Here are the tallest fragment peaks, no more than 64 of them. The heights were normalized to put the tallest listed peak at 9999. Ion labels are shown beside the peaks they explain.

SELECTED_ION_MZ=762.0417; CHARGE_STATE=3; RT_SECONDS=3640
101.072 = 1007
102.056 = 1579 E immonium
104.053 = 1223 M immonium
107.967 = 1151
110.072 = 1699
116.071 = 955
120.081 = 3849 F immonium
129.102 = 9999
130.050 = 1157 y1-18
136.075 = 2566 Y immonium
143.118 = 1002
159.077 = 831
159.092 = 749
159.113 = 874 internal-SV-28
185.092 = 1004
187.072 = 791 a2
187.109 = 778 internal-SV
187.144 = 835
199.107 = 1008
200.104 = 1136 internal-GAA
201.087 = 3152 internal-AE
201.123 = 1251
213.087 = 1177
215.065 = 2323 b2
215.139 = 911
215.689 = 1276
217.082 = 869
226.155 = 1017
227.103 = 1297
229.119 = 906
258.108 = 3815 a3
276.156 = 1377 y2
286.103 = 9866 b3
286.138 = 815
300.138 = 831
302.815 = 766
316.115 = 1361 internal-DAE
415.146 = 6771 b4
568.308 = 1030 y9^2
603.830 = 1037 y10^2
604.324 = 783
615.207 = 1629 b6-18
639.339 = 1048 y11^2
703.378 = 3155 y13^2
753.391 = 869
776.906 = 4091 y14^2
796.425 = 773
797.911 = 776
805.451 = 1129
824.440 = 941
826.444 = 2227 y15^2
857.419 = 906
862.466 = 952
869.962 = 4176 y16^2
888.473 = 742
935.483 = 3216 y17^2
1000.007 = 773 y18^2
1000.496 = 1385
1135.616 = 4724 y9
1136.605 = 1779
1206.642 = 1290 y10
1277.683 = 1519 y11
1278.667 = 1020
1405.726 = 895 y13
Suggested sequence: (ac)-GDAEMSVFGAAAPYLRKSDKE 90%
Elemental formula: C99H154N26O34S
Mass error: +8.4 ppm
Matched intensity: 63%
Cleavages seen: 11 of 20
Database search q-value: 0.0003
Order taken from the database: G1-D2, G9-A10, P13-D19, K20-E21

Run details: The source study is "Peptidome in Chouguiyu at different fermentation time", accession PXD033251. Taxon: Siniperca chuatsi. Sample conditions: material: fermented fish (Chouguiyu); treatment: spontaneous fermentation; time: 8 days fermentation; extract: peptide extract (0.01 M HCl, ethanol deproteinised). No protease was added before measurement. Instrument: Q Exactive HF (fragmentation by HCD).